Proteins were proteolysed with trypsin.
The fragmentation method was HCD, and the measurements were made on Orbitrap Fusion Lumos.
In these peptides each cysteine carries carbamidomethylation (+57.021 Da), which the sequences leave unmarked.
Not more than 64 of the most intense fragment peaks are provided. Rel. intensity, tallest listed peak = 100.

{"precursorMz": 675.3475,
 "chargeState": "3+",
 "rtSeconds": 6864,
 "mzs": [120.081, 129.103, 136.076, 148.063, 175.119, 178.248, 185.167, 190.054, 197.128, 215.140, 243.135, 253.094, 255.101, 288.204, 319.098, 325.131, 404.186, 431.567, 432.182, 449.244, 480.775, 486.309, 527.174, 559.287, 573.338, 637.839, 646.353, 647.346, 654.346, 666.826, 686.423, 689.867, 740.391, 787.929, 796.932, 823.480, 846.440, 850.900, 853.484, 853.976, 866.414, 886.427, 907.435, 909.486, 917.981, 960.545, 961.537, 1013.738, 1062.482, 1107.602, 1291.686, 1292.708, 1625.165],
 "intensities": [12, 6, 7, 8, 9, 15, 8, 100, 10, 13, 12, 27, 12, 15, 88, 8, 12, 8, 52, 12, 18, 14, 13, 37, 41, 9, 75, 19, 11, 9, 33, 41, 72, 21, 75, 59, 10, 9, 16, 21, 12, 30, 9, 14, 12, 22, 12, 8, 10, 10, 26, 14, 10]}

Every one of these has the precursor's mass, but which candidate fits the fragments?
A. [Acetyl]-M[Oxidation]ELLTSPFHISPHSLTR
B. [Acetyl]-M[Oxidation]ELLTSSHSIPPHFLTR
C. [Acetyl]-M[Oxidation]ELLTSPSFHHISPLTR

Answer: C

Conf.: confident, 99%
Peak annotations: 175.119 -> y1; 486.309 -> y4; 573.338 -> y5; 686.423 -> y6; 823.480 -> y7; 960.545 -> y8; 480.775 -> y8++; 1107.602 -> y9; 1291.686 -> y11; 646.353 -> y11++; 689.867 -> y12++; 740.391 -> y13++; 796.932 -> y14++; 853.484 -> y15++; 190.054 -> b1; 319.098 -> b2; 432.182 -> b3; 637.839 -> y11-NH3++; 787.929 -> y14-H2O++; 909.486 -> y16-NH3++; 404.186 -> a3; 197.128 -> LT-H2O internal; 215.140 -> LT internal; 243.135 -> EL internal; 120.081 -> Imm-F